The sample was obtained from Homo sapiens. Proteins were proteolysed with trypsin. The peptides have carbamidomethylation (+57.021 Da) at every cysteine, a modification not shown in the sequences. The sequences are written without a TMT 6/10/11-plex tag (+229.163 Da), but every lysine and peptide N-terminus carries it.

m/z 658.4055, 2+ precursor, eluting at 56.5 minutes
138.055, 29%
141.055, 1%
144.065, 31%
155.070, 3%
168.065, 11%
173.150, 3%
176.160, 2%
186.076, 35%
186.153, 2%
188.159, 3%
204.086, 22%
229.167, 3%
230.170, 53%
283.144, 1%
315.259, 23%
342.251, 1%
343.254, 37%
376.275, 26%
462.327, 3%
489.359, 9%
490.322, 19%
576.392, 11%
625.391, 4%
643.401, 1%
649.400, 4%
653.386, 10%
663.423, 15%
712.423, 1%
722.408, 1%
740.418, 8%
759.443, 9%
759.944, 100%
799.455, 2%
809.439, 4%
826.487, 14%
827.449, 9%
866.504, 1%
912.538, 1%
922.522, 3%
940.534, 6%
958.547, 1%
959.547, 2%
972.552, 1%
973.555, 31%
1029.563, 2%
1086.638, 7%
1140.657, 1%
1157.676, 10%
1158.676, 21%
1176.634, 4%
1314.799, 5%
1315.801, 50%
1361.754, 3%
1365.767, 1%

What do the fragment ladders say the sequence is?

The precursor's neutral mass is 1314.796 Da, given m/z 658.4055 and charge 2+.

Series: y; read from: C-terminus; start: water plus a proton (19.018):
y1 376.275: +357.257 = K(+229.16)
y2 489.359: +113.084 = L/I
y3 576.392: +87.033 = S
y4 663.423: +87.031 = S
y5 826.487: +163.064 = Y
y6 973.555: +147.068 = F
From the last y ion to the whole peptide (MH+): 342.25 = L/I with the terminal +229.16

b ions in order from the N-terminus, measured from a proton (1.007):
b1 343.254: +342.247 = L/I with the terminal +229.16
b2 490.322: +147.068 = F
b3 653.386: +163.064 = Y
b4 740.418: +87.032 = S
b5 827.449: +87.031 = S
b6 940.534: +113.085 = L/I
From: last b ion; to: whole peptide (MH+ - H2O); difference: 357.26 = K(+229.16)

Match: IFYSSIK, calculated mass 1314.795 Da. Telling L from I takes more than these masses.

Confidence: 0.98
Interpreted peaks:
m/z 230.17: whole tag
m/z 315.26: a1
m/z 343.25: b1
m/z 376.28: y1
m/z 462.33: a2
m/z 489.36: y2
m/z 490.32: b2
m/z 576.39: y3
m/z 625.39: a3
m/z 649.40: prec-18^2+
m/z 653.39: b3
m/z 663.42: y4
m/z 712.42: a4
m/z 722.41: b4-18
m/z 740.42: b4
m/z 799.46: a5
m/z 809.44: b5-18
m/z 826.49: y5
m/z 827.45: b5
m/z 912.54: a6
m/z 922.52: b6-18
m/z 940.53: b6
m/z 973.56: y6
m/z 1315.80: prec